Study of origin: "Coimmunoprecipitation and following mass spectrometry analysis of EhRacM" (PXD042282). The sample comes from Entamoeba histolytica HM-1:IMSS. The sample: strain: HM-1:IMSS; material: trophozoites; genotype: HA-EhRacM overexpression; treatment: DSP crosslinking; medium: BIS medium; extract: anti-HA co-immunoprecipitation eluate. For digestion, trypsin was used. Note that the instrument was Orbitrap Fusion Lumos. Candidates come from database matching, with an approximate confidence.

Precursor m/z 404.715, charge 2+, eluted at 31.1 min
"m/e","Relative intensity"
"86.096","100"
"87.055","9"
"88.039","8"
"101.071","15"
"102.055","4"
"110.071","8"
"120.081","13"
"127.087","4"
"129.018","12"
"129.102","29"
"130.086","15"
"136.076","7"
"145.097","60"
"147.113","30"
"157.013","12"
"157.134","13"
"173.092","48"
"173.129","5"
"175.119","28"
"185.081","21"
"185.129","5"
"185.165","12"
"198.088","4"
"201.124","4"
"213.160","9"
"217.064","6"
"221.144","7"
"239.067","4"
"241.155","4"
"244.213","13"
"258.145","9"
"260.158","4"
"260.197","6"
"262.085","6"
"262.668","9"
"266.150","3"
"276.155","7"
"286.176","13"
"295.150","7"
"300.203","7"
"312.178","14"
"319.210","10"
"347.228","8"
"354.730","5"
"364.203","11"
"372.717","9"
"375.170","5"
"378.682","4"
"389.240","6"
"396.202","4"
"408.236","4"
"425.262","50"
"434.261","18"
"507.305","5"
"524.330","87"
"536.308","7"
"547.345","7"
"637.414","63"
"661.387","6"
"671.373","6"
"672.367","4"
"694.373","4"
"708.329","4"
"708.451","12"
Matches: {"M[Oxidation]NLSSLK": 0.99}
PTMs: oxidation on M1 | Formula: C33H61N9O12S | Share of listed intensity explained: 28% | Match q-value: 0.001 | From protein: Beta'-coat protein (EHI_118050, C4LYY9) | Position in protein: 786-792 | Protein's organism: Entamoeba histolytica | Precursor neutral mass: 807.415 Da | Stretches of unproven order: none
Fragment assignments:
86.10  imm(L/I)
87.06  imm(N)
129.10  y1-H2O
130.09  y1-NH3
147.11  y1
198.09  b2-CH4SO
260.20  y2
262.09  b2
347.23  y3
372.72  precursor-CH4SO++
375.17  b3
396.20  precursor-NH3++
434.26  y4
547.35  y5
661.39  y6
Another precursor seems to contribute: TAIVLHR, charge 2, m/z 405.25; its peaks: b2 173.09, y1 175.12, b3 286.18, y2 312.18, y3 425.26, y4 524.33, y5 637.41, y6 708.45